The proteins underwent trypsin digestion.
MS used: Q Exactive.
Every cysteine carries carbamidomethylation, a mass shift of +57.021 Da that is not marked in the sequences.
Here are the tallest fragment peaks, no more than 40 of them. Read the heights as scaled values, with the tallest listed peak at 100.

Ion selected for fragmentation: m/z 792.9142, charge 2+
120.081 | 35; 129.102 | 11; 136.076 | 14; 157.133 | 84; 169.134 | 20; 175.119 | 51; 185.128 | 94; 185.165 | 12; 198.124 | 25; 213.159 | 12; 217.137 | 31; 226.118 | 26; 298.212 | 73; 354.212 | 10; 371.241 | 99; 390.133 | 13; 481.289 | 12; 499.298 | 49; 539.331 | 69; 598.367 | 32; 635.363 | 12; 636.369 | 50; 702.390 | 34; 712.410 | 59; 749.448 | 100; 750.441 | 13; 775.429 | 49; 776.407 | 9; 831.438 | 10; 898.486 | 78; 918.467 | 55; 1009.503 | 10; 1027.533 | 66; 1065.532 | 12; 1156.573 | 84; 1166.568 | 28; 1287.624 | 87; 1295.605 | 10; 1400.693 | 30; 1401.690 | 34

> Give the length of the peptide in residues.
Number of residues: 13.

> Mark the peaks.
a2: 157.133
y1: 175.119
b2: 185.128
internal QP-CO: 198.124
internal QP: 226.118
b3: 298.212
y3-NH3: 354.212
y3: 371.241
internal MEE: 390.133
y4-H2O: 481.289
y4: 499.298
y5: 598.367
y6: 712.410
y7: 898.486
y8: 1027.533
y9: 1156.573
y10: 1287.624
y11: 1400.693
y11 13C: 1401.690

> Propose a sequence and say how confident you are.
AILMEEWNVQPVR
Match confidence: confident